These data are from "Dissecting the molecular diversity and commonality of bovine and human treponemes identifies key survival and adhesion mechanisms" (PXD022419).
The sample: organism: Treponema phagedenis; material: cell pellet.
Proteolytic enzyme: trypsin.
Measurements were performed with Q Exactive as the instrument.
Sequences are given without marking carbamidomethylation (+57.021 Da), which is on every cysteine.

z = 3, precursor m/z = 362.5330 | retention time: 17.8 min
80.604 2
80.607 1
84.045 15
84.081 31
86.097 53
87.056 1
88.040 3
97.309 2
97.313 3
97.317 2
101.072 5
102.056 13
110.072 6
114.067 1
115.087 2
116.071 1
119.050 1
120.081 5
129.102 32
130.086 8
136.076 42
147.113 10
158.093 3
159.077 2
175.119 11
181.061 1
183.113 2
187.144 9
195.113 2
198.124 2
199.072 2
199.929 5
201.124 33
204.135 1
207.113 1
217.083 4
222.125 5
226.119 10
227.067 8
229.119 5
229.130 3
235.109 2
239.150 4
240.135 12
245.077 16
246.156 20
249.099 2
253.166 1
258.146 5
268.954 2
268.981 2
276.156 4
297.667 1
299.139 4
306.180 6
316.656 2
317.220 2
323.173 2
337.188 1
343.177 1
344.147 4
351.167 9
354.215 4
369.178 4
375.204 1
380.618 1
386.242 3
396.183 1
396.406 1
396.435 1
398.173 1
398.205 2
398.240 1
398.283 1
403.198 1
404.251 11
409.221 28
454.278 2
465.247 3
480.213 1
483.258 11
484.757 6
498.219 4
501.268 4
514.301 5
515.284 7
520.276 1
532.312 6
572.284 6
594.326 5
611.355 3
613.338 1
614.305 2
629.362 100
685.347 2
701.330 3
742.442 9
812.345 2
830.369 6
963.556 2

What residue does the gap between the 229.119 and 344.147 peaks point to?
gap=115.028; residue=aspartate (D); residue mass=115.027

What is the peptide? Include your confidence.
VEDLPQKEK - 99%

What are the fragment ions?
y1 = 147.113; y2 = 276.156; y3 = 404.251; y4 = 532.312; y5 = 629.362; y6 = 742.442; b2 = 229.119; b3 = 344.147; y1-H2O = 129.102; y1-NH3 = 130.086; y2-H2O = 258.146; y3-H2O = 386.242; y4-H2O = 514.301; y4-NH3 = 515.284; y5-H2O = 611.355; y5-H2O 2+ = 306.180; y8-H2O 2+ = 484.757; a2 = 201.124; int. PQK = 354.215; int. PQKE = 483.258; imm. E-H2O = 84.045; imm. K-NH3 = 84.081; imm. L/I = 86.097; imm. D = 88.040; imm. Q = 101.072; imm. E = 102.056
Further peaks fit a co-eluting peptide: QKEEYYAR, charge 3, m/z 362.85; its peaks: y1 = 175.119; y2 = 246.156; y3 = 409.221; y4 = 572.284; y5 = 701.330; y6 = 830.369